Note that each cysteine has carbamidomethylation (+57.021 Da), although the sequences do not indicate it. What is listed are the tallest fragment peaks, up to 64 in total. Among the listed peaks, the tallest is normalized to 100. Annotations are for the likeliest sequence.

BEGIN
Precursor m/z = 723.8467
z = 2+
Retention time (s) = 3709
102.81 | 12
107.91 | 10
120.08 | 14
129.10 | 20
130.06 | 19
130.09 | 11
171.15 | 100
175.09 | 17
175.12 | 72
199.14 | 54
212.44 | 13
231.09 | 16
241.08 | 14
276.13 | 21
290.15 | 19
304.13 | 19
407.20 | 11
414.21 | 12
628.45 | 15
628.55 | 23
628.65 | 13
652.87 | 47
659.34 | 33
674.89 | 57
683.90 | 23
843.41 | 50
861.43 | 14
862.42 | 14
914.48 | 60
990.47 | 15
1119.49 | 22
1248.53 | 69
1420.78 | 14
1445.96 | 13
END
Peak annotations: y1 175.12, y2 290.15, y5 659.34, y6 861.43, y7 990.47, y8 1119.49, y9 1248.53, b2 199.14, y6-H2O 843.41, a2 171.15
Leading candidate: VVEEEW(ox)QQIDR [probable]
PTMs: oxidation on W6 | Elemental formula: C62H95N17O23 | Bond coverage: 7 of 10 | Protein match: Lamina-associated polypeptide 2, isoforms alpha/zeta (Tmpo, Q61033) | Location: 500-510 | Neutral mass: 1445.679 Da

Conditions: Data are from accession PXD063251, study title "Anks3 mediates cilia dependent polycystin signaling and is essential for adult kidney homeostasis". The biological source of the sample is Mus musculus. Anti-Anks3 immunoprecipitation with Protein G magnetic beads; SDS-PAGE, 75 kDa band excised, in-gel reduction, alkylation and trypsin digestion; nanoACQUITY C18 nanoLC, Orbitrap HCD MS/MS, label-free quantitation, triplicate injections. Experimental condition: strain: Pkd1 flox/flox; Pax8rtTA; TetOCre; material: primary kidney cell culture; extract: anti-Anks3 immunoprecipitate, 75 kDa gel band. The sample was digested using trypsin. These spectra were measured on Q Exactive Plus.